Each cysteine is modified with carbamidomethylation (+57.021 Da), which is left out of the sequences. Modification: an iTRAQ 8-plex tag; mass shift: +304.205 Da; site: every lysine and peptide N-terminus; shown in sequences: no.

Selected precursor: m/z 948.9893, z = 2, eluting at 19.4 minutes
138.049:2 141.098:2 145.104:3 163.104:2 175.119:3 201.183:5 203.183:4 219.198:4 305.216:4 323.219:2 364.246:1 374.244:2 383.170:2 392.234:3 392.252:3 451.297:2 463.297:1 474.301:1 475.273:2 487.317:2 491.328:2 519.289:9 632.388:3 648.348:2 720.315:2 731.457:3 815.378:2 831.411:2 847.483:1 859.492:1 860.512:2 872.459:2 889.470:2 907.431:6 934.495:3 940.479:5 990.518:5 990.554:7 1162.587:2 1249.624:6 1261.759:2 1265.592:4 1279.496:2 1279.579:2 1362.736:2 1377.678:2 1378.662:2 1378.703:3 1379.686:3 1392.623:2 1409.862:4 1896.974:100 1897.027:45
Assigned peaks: 175.119 = y1 +R | 519.289 = y5 | 859.492 = y8 +QVI | 990.554 = y9 +M | 1162.587 = y11 +GD | 1249.624 = y12 +S | 1377.678 = y13 +Q | 392.252 = b1 +S | 907.431 = b6 | 1265.592 = b9 +MQV | 1378.703 = b10 +I | 364.246 = a1 | 940.479 = prec-NH3++ | 1896.974 = prec
Leading candidate: SQQSGDMQVIGSLSR
Posterior probability: 99%
Mods: only the fixed ones
Chemical formula: C70[13C]7H133N24[15N]O28S
Mass error: -2.0 ppm
Matched intensity: 54%
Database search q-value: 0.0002
Residues the ladder does not order: G5-D6, Q8-V9, G11-S14

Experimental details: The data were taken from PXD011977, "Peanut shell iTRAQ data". Sample: Arachis hypogaea. Recorded for this sample: run type: fraction series; material: shell; extract: high-pH reversed-phase peptide fraction; itraq channels: mixed treatment conditions. The peptides come from proteins digested with trypsin. The instrument used was TripleTOF 5600.